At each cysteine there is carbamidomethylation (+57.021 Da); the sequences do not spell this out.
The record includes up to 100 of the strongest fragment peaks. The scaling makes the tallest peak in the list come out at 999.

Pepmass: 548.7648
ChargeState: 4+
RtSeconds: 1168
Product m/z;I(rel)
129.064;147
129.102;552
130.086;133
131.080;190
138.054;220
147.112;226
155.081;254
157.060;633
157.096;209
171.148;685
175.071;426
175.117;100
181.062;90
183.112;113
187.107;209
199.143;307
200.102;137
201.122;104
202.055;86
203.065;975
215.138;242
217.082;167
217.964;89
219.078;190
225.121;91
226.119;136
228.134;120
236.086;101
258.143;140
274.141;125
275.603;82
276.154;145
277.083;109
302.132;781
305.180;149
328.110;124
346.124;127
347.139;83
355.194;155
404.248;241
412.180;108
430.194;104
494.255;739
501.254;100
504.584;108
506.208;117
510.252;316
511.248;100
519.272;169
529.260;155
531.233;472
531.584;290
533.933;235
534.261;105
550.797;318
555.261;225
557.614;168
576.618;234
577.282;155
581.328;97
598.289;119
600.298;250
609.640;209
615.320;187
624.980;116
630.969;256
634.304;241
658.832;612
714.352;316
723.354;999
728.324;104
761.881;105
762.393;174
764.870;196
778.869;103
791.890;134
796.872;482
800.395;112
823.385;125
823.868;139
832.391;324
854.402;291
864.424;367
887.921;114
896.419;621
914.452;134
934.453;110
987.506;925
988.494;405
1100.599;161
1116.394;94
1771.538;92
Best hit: SDVVGAAM[Oxidation]ESELPQKDDKEK
Certainty: confident, 99%
Modified residues: oxidation on M8
Elemental formula: C90H150N24O37S
Calculated mass: 2191.0314 Da
Error: -0.6 ppm
Backbone bonds with an ion: 16 of 19
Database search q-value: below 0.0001
Neutral mass: 2191.030 Da
Fragment annotation: y1 = 147.11 | y2 = 276.15 | y3 = 404.25 | y4 = 519.27 | y5 = 634.30 | y6 = 762.39 | y8 = 987.51 | y8²⁺ = 494.26 | y9²⁺ = 550.80 | y10²⁺ = 615.32 | y11²⁺ = 658.83 | y12²⁺ = 723.35 | y13²⁺ = 796.87 | y13³⁺ = 531.58 | y14²⁺ = 832.39 | y14³⁺ = 555.26 | y16²⁺ = 896.42 | y17³⁺ = 630.97 | b2 = 203.07 | b3 = 302.13 | b6 = 529.26 | b7 = 600.30 | y1-H2O = 129.10 | y1-NH3 = 130.09 | y2-H2O = 258.14 | y12-H2O²⁺ = 714.35 | y13-CH4SO²⁺ = 764.87 | y14-CH4SO²⁺ = 800.40 | y14-H2O²⁺ = 823.39 | y16-CH4SO²⁺ = 864.42 | b6-H2O = 511.25 | a2 = 175.07 | a3 = 274.14 | internal GA = 129.06 | internal VG = 157.10 | internal VV-CO = 171.15 | internal VV = 199.14 | internal GAA = 200.10 | internal ES = 217.08 | internal AM[Oxidation] = 219.08 | internal PQ = 226.12 | internal VGA = 228.13 | internal M[Oxidation]E = 277.08 | internal ESE-H2O = 328.11 | internal ESE = 346.12 | internal GAAM[Oxidation] = 347.14

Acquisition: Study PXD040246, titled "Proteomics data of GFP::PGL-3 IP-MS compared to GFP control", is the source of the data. Sampled organism(s): Caenorhabditis elegans. Experimental condition: material: embryos; treatment: heat stress (26 °C); extract: GFP-Trap immunoprecipitation. Proteins were cut into peptides with trypsin. The spectra come from Orbitrap Exploris 480, and fragmentation was by HCD.